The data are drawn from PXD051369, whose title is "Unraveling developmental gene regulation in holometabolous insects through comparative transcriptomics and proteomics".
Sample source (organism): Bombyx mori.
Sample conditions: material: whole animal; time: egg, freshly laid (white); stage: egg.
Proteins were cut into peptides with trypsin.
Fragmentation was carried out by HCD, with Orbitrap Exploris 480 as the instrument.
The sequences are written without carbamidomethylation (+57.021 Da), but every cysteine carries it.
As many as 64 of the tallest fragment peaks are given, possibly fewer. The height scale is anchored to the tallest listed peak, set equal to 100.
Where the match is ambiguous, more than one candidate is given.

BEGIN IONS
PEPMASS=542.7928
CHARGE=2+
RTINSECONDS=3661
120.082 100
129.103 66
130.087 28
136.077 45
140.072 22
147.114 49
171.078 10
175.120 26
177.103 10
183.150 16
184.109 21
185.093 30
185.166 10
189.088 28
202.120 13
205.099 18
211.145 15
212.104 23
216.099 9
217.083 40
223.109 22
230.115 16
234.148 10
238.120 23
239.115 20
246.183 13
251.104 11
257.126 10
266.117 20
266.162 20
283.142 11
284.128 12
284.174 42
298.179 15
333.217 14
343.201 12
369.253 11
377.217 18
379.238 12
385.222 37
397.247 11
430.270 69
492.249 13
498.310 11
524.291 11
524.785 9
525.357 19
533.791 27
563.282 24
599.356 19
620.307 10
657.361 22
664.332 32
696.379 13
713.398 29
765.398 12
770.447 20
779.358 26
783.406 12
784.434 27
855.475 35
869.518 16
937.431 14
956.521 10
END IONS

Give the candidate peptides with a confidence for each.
{"QTAANTITHK": 0.99}

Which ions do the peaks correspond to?
129.103 → y1-H2O
130.087 → y1-NH3
147.114 → y1
202.120 → a2
212.104 → b2-H2O
230.115 → b2
257.126 → int AAN
266.162 → y2-H2O
283.142 → b3-H2O
284.128 → b3-NH3
284.174 → y2
385.222 → y3
498.310 → y4
533.791 → precursor-H2O 2+
599.356 → y5
696.379 → y6-NH3
713.398 → y6
783.406 → b8-H2O
784.434 → y7
855.475 → y8
956.521 → y9

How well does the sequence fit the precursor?
Compared with the calculated m/z (542.7909), the error amounts to +3.5 ppm.